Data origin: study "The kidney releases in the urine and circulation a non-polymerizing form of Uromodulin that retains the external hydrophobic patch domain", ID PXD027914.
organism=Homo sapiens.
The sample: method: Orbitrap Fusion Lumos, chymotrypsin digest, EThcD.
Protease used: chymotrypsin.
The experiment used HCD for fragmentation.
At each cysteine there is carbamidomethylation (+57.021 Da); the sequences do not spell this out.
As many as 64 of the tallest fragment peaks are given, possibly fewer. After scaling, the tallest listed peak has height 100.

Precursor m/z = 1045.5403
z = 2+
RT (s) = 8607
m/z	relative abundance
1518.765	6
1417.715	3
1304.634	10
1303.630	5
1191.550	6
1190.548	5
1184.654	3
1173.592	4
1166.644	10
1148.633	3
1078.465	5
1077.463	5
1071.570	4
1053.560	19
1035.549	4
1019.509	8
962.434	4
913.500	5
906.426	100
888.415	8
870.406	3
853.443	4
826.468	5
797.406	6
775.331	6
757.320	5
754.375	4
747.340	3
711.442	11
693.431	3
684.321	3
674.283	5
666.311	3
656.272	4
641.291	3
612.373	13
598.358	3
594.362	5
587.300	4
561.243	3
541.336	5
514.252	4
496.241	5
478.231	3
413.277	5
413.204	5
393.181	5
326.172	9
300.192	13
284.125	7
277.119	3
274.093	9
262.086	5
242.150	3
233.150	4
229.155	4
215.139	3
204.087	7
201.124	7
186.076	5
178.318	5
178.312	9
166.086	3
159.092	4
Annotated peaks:
233.150,y2
393.181,y3
906.426,y8
1019.509,y9
201.124,b2
300.192,b3
413.277,b4
541.336,b5
612.373,b6
711.442,b7
826.468,b8
913.500,b9
1071.570,b11
1184.654,b12
215.139,y2-H2O
888.415,y8-H2O
594.362,b6-H2O
693.431,b7-H2O
1053.560,b11-H2O
1166.644,b12-H2O
242.150,int IQ
262.086,int TC
326.172,int PLN(+0.98)
413.204,int PLN(+0.98)S
514.252,int PLN(+0.98)ST
674.283,int PLN(+0.98)STC
Proposed peptide: SLVIQAVDSGTIPLN(+0.98)STCTL, probability 0.95
Modifications: deamidation on N15; Chemical formula: C89H152N22O33S; Share of listed intensity explained: 60%; From protein: Protocadherin Fat 4 (FAT4, Q6V0I7); Position in protein: 1282-1301; Measured neutral mass: 2089.066 Da; Residues the ladder does not order: S1-L2, G10-T11, P13-T17, T19-L20